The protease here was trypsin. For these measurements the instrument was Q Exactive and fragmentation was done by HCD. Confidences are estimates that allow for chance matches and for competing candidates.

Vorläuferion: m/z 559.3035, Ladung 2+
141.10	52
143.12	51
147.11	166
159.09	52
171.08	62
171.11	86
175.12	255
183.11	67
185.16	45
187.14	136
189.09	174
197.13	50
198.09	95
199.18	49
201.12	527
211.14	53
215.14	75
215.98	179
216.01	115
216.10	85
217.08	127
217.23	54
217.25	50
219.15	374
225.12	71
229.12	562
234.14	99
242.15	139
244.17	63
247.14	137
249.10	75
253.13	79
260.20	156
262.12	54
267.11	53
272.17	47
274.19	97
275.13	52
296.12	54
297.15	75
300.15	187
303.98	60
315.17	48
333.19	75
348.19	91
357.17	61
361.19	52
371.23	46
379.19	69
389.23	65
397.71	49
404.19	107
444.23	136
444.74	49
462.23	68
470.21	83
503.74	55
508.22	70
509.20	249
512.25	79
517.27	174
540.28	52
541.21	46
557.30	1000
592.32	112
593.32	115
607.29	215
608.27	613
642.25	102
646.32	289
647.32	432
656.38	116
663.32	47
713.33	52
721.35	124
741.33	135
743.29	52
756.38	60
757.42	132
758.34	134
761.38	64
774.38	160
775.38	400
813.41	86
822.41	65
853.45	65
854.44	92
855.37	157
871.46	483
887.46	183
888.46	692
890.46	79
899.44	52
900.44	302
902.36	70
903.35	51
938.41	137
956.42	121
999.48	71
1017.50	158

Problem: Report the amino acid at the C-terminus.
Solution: Residue: arginine (R).

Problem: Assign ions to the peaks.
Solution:
m/z 175.12: y1
m/z 219.15: a2
m/z 247.14: b2
m/z 274.19: y2
m/z 333.19: a3
m/z 361.19: b3
m/z 444.23: b4-H2O
m/z 462.23: b4
m/z 540.28: y5-NH3
m/z 557.30: y5
m/z 656.38: y6
m/z 757.42: y7
m/z 853.45: y8-H2O
m/z 854.44: y8-NH3
m/z 871.46: y8

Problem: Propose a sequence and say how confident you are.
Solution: FVNTVPGEVR - 0.99
Probably mixed in: VELQELNDR [z=2] - b2 229.12, y3 404.19, y4 517.27, y5 646.32, y6 774.38, y7 887.46